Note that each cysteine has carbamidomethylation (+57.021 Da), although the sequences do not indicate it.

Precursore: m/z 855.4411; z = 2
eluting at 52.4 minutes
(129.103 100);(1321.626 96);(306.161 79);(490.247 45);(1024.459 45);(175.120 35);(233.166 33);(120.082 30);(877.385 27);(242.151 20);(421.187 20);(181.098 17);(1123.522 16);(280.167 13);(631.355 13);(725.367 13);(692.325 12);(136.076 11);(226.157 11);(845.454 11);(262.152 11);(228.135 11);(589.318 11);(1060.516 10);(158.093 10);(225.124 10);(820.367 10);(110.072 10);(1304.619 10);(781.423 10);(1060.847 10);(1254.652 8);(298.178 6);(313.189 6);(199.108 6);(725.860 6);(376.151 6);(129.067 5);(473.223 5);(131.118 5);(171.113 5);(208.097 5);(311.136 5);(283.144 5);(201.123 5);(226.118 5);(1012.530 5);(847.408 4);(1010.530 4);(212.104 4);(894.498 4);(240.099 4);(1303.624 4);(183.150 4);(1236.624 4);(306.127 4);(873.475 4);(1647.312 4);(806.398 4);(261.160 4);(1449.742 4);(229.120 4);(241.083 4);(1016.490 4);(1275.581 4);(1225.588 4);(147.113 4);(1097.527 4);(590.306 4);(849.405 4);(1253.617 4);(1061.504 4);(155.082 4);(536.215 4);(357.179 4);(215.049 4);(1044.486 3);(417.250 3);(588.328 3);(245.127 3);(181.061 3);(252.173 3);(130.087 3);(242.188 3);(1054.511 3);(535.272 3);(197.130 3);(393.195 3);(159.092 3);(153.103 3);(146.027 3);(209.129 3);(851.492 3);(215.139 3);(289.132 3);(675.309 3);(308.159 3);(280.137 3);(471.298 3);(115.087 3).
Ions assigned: 175.120 [y(1) +R]; 306.161 [y(2) +M]; 421.187 [y(3) +D]; 536.215 [y(4) +D]; 820.367 [y(7) +GVQ]; 877.385 [y(8) +G]; 1024.459 [y(9) +F]; 1123.522 [y(10) +V]; 1321.626 [y(12) +PT]; 1449.742 [y(13) +K]; 725.367 [y(13) 2+]; 261.160 [b(2) +FI]; 417.250 [b(7) 2+]; 158.093 [y(1)-NH3]; 289.132 [y(2)-NH3]; 1303.624 [y(12)-H2O]; 233.166 [a(2)]; 171.113 [internal PT-CO]; 181.098 [internal PT-H2O]; 199.108 [internal PT]; 201.123 [internal TV]; 226.157 [internal KP]; 228.135 [internal VQ]; 242.188 [internal IK]; 280.167 [internal PTV-H2O]; 298.178 [internal PTV]; 120.082 [imm(F)]
Match: FIKPTVFGGVQDDMR (confidence 99%)
PTMs: none | Theoretical neutral mass: 1708.8607 Da | Matched intensity: 49% | Bond coverage: 10 of 14 | Observed mass: 1708.868 Da | Residues whose order the peaks leave open: F1-I2, P4-T5, G9-Q11

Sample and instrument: Source species: Homo sapiens. The fragmentation method was HCD.